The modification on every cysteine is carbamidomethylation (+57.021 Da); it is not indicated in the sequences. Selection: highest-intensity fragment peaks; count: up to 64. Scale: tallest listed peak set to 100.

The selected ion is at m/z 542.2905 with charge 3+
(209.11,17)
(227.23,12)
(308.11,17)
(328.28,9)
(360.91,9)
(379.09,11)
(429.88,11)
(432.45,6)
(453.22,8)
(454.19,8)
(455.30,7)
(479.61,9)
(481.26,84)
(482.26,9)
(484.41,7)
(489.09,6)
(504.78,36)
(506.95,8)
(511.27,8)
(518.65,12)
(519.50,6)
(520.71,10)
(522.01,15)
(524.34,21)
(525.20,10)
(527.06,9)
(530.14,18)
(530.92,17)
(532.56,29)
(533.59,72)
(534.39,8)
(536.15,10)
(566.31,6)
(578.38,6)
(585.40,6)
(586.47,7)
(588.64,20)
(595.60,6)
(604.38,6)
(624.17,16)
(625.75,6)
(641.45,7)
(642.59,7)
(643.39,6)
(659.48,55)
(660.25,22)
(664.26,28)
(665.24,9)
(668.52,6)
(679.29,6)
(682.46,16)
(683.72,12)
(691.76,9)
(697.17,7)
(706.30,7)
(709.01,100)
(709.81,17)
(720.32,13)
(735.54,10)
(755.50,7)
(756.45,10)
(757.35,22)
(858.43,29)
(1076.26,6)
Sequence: AHVAAVDAGIHQLVSH
Confidence: very strong
Mods: none | Chemical formula: C71H113N23O21 | Theoretical neutral mass: 1623.8481 Da | Share of listed intensity explained: 42% | Cleavages seen: 10 of 15 | Protein match: Lipoxygenase (KP509_38G012900, A0A8T2Q1X5) | Protein positions: 541-556 | Species: Ceratopteris richardii | Observed mass: 1623.850 Da | Termini: one end was not made by the enzyme
Peak identities:
(209.11,17) (b2)
(227.23,12) (n/a)
(308.11,17) (b3)
(328.28,9) (n/a)
(360.91,9) (n/a)
(379.09,11) (b4)
(429.88,11) (n/a)
(432.45,6) (n/a)
(453.22,8) (b10^2)
(454.19,8) (n/a)
(455.30,7) (n/a)
(479.61,9) (n/a)
(481.26,84) (y9^2)
(482.26,9) (n/a)
(484.41,7) (n/a)
(489.09,6) (n/a)
(504.78,36) (n/a)
(506.95,8) (n/a)
(511.27,8) (n/a)
(518.65,12) (n/a)
(519.50,6) (n/a)
(520.71,10) (n/a)
(522.01,15) (b11^2)
(524.34,21) (n/a)
(525.20,10) (n/a)
(527.06,9) (n/a)
(530.14,18) (n/a)
(530.92,17) (n/a)
(532.56,29) (n/a)
(533.59,72) (n/a)
(534.39,8) (n/a)
(536.15,10) (n/a)
(566.31,6) (y5-NH3)
(578.38,6) (n/a)
(585.40,6) (n/a)
(586.47,7) (n/a)
(588.64,20) (y11^2)
(595.60,6) (n/a)
(604.38,6) (n/a)
(624.17,16) (y12^2)
(625.75,6) (n/a)
(641.45,7) (n/a)
(642.59,7) (b13^2)
(643.39,6) (n/a)
(659.48,55) (y13^2)
(660.25,22) (n/a)
(664.26,28) (b7)
(665.24,9) (b7 M+1)
(668.52,6) (n/a)
(679.29,6) (n/a)
(682.46,16) (n/a)
(683.72,12) (n/a)
(691.76,9) (b14^2)
(697.17,7) (n/a)
(706.30,7) (n/a)
(709.01,100) (y14^2)
(709.81,17) (n/a)
(720.32,13) (y6)
(735.54,10) (b15^2)
(755.50,7) (n/a)
(756.45,10) (n/a)
(757.35,22) (n/a)
(858.43,29) (n/a)
(1076.26,6) (n/a)

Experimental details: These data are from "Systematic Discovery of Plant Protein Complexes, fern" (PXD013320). The sample under study is from Ceratopteris richardii. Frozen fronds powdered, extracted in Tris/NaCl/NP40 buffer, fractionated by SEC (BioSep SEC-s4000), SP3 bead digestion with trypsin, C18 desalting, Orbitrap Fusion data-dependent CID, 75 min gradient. Recorded for this sample: run type: fraction series; material: frond extract; extract: native extract, size exclusion chromatography. Peptides were generated by digestion with trypsin. The mass spectrometer used for acquisition was Orbitrap Fusion. Fragment tolerance: 0.5 m/z.